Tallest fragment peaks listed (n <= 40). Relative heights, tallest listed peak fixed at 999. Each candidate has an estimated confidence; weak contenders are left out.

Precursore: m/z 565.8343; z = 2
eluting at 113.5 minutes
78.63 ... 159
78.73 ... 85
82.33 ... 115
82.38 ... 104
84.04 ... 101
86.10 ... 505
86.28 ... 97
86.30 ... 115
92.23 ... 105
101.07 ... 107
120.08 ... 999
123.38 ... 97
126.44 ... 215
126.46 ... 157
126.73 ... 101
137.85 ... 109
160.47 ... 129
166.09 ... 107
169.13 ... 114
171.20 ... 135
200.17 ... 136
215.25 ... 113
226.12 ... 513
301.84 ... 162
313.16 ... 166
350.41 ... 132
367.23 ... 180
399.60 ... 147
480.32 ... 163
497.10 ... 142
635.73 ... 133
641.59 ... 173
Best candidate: LGPVILPQFF - likely
Observed mass: 1129.654 Da
Peak assignments:
84.04  Q-NH3 immonium
86.10  L/I immonium
101.07  Q immonium
120.08  F immonium
166.09  y1
313.16  y2
367.23  b4
480.32  b5

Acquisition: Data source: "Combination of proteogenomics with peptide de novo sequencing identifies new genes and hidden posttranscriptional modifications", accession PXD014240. Species sampled: Sordaria macrospora. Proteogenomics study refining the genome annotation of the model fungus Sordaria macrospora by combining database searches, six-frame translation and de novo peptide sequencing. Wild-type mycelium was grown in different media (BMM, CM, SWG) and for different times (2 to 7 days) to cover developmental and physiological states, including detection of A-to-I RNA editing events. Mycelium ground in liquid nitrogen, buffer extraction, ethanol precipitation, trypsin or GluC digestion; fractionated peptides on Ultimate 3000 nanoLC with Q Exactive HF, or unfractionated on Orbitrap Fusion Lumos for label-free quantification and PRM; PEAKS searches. Experimental condition: strain: R19027 (wild type); genotype: wild type; genome: PRJNA391581; material: mycelium; time: 7 days; medium: BMM liquid medium; method: trypsin digestion, pH 8. The digestion used trypsin.